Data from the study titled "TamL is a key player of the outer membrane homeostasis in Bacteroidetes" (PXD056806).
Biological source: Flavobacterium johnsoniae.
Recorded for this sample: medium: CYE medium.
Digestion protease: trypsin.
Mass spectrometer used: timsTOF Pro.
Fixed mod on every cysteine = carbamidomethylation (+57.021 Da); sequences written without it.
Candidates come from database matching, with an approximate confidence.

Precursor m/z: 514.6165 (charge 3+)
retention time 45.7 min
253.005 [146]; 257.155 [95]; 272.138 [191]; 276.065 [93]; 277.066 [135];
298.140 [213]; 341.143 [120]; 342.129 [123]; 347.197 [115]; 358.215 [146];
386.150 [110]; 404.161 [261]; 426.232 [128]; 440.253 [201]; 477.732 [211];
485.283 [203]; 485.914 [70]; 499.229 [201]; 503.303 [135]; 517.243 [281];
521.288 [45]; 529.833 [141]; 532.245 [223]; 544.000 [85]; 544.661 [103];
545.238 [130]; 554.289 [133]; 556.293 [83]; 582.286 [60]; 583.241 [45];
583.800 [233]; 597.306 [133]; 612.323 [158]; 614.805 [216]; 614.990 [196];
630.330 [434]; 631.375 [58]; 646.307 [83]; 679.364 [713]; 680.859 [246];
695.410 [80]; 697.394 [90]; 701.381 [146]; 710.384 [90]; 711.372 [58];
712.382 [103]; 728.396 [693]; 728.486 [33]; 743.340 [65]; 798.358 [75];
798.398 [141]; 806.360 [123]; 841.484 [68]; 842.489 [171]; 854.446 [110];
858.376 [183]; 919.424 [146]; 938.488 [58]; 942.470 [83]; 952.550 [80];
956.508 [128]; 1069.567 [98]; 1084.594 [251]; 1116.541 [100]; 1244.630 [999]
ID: AIICDKLPENIQK, confident
Mods: only the fixed ones
Calculated mass: 1540.8283 Da
Intensity explained: 35%
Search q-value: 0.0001
Protein match: UDP-N-acetylmuramoyl-L-alanyl-D-glutamate--2,6-diaminopimelate ligase (murE, A0A1M5FUH5)
Residues: 64-76
Taxon: Flavobacterium johnsoniae
Measured neutral mass: 1540.828 Da
Peaks accounted for: 728.396 = y(6); 841.484 = y(7) +L; 485.283 = y(8)^2 +K; 1084.594 = y(9) +D; 1244.630 = y(10) +C; 679.364 = y(11)^2 +I; 710.384 = y(6)-H2O; 711.372 = y(6)-NH3; 952.550 = y(8)-NH3; 404.161 = internal CDK; 517.243 = internal ICDK; 582.286 = internal PENIQ